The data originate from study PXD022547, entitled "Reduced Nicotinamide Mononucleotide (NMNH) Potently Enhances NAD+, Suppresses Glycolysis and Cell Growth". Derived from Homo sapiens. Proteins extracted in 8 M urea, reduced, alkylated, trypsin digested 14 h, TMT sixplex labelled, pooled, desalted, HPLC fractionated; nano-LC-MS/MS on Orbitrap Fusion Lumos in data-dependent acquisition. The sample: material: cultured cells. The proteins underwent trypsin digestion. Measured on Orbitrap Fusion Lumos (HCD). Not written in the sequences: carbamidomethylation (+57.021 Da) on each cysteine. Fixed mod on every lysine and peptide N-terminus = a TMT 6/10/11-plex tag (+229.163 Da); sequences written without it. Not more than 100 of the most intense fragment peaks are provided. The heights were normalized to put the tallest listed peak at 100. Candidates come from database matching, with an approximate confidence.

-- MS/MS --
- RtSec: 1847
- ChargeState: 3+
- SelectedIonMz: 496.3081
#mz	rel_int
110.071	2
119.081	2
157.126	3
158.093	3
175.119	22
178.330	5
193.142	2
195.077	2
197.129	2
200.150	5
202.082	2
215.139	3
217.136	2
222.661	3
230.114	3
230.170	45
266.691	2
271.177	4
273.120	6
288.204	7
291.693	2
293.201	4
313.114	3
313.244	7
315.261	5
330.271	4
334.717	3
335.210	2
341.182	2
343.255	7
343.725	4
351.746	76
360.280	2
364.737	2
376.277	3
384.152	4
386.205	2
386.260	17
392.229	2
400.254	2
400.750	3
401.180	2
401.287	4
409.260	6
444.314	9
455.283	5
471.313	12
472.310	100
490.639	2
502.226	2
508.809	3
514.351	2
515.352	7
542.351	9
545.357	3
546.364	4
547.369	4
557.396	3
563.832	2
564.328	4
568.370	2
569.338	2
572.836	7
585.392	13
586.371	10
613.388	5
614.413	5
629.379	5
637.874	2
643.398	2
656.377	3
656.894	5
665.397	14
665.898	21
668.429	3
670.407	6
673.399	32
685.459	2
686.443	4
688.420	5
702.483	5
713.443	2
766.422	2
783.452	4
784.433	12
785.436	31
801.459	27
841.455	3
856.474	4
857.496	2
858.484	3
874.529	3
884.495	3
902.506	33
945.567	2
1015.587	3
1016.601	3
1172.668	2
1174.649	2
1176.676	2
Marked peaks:
- 175.119: y(1) +R
- 266.691: y(2)²⁺ +K
- 702.483: y(4) +AV
- 351.746: y(4)²⁺
- 409.260: y(5)²⁺ +N(deam)
- 874.529: y(6) +G
- 945.567: y(7) +A
- 1016.601: y(8) +A
- 508.809: y(8)²⁺
- 572.836: y(9)²⁺ +Q
- 343.255: b(1) +L
- 471.313: b(2) +Q
- 542.351: b(3) +A
- 613.388: b(4) +A
- 670.407: b(5) +G
- 785.436: b(6) +N(deam)
- 856.474: b(7) +A
- 158.093: y(1)-NH3
- 515.352: y(2)-NH3
- 614.413: y(3)-NH3
- 685.459: y(4)-NH3
- 400.750: y(5)-NH3²⁺
- 857.496: y(6)-NH3
- 564.328: y(9)-NH3²⁺
- 315.261: a(1)
- 514.351: a(3)
- 585.392: a(4)
- 490.639: prec-NH3³⁺
- 643.398: int N(deam)AVK
- 230.170: cleaved tag
Peptide: LQAAGN(deam)AVKR
Estimated probability: 99%
Mods: deamidation on N6
Calculated monoisotopic mass: 1485.9033 Da
Mass error: -0.6 ppm
Backbone bonds with an ion: 9 of 9
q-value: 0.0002
Measured neutral mass: 1485.902 Da
Residues the ladder does not order: none